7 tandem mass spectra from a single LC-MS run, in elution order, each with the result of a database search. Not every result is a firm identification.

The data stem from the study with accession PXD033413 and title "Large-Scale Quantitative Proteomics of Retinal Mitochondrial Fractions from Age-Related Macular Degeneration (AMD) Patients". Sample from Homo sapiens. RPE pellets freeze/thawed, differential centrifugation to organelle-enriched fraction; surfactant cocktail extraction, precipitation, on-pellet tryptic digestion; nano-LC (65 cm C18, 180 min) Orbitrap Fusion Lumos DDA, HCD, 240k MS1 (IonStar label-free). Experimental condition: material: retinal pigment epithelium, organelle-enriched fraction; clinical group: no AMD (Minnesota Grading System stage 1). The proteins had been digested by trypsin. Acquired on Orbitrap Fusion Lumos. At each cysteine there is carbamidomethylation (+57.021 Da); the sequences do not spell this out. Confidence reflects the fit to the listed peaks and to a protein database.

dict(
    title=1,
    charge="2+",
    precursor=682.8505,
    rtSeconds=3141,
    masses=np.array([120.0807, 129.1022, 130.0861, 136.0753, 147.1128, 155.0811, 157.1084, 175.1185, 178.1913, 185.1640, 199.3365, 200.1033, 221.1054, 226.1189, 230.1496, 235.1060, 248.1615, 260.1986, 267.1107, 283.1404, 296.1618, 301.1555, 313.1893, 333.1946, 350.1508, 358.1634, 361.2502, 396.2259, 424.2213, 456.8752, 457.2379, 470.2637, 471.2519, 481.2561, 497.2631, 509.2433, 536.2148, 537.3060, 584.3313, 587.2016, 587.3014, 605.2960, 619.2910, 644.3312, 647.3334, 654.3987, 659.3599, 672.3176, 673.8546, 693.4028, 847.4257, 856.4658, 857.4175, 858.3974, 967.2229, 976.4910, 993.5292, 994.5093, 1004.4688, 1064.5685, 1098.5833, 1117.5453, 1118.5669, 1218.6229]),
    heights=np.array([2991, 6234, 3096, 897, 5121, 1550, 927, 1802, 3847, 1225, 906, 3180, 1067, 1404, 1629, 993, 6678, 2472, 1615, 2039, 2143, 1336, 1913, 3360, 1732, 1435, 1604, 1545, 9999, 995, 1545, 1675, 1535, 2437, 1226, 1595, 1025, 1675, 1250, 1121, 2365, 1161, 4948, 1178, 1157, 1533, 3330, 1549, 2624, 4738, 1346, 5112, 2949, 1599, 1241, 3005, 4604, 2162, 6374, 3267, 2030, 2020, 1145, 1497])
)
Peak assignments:
147.1128	y1
248.1615	y2
361.2502	y3
693.4028	y7
856.4658	y8
993.5292	y9
497.2631	y9^2
1064.5685	y10
647.3334	y12^2
301.1555	b3
509.2433	b5
672.3176	b6
1004.4688	b10
1117.5453	b11
1218.6229	b12
129.1022	y1-H2O
130.0861	y1-NH3
230.1496	y2-H2O
976.4910	y9-NH3
155.0811	b2-H2O
283.1404	b3-H2O
481.2561	a5
673.8546	parent-H2O^2
200.1033	int. QA
120.0807	imm F
136.0753	imm Y
Possible peptides:
1. ATQAHYGGAFLTK - very strong, 99%
Mods: none; Matched intensity: 50%; Backbone bonds with an ion: 8 of 12

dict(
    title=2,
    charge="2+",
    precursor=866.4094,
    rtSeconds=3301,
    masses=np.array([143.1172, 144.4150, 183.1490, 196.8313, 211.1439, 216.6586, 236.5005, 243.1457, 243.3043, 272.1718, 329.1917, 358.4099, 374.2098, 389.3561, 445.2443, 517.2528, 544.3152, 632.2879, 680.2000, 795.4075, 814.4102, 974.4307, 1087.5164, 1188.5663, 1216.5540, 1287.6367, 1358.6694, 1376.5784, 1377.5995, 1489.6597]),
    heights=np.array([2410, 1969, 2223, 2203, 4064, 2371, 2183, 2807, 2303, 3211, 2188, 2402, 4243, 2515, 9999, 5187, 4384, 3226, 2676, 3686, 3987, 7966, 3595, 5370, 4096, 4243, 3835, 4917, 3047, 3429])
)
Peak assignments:
272.1718	y2
517.2528	y4
632.2879	y5
974.4307	y8
1087.5164	y9
1216.5540	y10
1376.5784	y11
1489.6597	y12
243.1457	b2
Possible peptides:
1. KNLCEININ[Deamidated]DNMPR - strong, 85%
2. KNLCEIN[Deamidated]INDNMPR - very weak, 15%
The fragments leave the site open.
Mods: deamidation on N9; Matched intensity: 35%; Backbone bonds with an ion: 8 of 13

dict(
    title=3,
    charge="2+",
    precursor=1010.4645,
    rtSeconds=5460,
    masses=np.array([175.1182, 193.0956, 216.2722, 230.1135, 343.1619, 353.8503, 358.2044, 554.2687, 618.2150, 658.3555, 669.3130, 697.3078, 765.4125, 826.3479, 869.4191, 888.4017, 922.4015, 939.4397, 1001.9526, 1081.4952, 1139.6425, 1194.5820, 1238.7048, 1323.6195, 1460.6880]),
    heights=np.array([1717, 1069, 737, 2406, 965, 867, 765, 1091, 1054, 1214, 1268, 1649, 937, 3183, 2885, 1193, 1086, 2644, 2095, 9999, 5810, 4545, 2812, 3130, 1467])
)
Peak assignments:
175.1182	y1
554.2687	y4
869.4191	y7
1081.4952	y9
1194.5820	y10
1323.6195	y11
1460.6880	y12
888.4017	y15^2
697.3078	b6
826.3479	b7
939.4397	b8
669.3130	b12^2
922.4015	b8-NH3
1001.9526	parent-NH3^2
Possible peptides:
1. MLNSNHELPDVSEFMTR - very strong, 99%
Mods: none; Matched intensity: 67%; Backbone bonds with an ion: 9 of 16

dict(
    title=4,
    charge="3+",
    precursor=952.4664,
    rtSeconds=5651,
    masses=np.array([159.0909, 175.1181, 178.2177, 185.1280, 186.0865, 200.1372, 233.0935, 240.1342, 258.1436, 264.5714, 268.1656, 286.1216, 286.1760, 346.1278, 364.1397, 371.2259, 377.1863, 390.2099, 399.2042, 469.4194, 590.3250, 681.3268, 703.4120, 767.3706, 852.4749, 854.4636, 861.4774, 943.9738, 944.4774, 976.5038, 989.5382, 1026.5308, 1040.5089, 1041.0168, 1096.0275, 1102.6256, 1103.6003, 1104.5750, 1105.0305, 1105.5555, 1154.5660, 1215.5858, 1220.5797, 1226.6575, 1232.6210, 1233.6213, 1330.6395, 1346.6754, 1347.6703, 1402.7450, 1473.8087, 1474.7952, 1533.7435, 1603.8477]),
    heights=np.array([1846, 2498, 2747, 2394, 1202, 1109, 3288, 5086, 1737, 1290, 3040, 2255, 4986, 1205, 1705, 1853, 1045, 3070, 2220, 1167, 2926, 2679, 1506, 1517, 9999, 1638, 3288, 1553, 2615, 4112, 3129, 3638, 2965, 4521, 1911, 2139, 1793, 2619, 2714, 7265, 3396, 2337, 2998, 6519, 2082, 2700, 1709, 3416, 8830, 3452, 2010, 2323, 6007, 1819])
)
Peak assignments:
852.4749	y7
989.5382	y8
1102.6256	y9
1402.7450	y13
1473.8087	y14
1041.0168	y19^2
1105.0305	y20^2
1154.5660	y21^2
185.1280	b2
286.1760	b3
1096.0275	y20-H2O^2
268.1656	b3-H2O
399.2042	b4-H2O
186.0865	int. AGG
Possible peptides:
1. LATMMVQGQ[Deamidated]EYEAGGSVIHPLNLHMK - weak, 45%
2. LATMMVQ[Deamidated]GQEYEAGGSVIHPLNLHMK - very weak, 35%
3. another sequence or form - very weak, 20%
The fragments leave the site open.

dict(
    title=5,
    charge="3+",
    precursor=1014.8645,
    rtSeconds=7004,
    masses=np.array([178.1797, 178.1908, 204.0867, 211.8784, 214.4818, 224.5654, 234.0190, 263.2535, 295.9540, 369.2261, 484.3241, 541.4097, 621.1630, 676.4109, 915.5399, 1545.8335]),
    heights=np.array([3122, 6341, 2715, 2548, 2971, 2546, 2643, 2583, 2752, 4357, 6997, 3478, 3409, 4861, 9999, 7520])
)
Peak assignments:
369.2261	y3
676.4109	y6
915.5399	y9
Possible peptides:
1. SPPVPATPPEPLPTTTEDEGLPAAPPIPPR at M+1 - weak, 60%
2. another sequence or form - weak, 40%

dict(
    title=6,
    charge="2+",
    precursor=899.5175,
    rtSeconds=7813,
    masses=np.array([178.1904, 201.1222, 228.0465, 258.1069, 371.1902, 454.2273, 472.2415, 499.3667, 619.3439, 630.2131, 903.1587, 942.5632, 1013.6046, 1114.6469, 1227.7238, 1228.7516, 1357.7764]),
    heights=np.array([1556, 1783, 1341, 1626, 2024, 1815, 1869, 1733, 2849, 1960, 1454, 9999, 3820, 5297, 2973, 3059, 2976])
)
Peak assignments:
619.3439	y6
942.5632	y9
1013.6046	y10
1114.6469	y11
1227.7238	y12
201.1222	b2
258.1069	int. QE
371.1902	int. IQE
472.2415	int. TIQE
Possible peptides:
1. VTIQELTAPLLTTAQAK - strong, 90%
Mods: none; Matched intensity: 67%; Backbone bonds with an ion: 6 of 16

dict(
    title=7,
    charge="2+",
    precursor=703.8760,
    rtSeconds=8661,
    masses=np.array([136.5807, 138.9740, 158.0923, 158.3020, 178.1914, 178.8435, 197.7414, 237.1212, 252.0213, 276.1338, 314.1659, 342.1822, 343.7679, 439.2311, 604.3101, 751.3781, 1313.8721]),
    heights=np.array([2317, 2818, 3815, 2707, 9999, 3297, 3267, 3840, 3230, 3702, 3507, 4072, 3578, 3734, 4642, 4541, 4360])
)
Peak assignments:
237.1212	y2
604.3101	y6
751.3781	y7
276.1338	b2
439.2311	int. PVGNA
Possible peptides:
1. QFLPVAFPVGNAF - strong, 85%
2. another sequence or form - very weak, 15%
Mods: none; Matched intensity: 30%; Backbone bonds with an ion: 4 of 12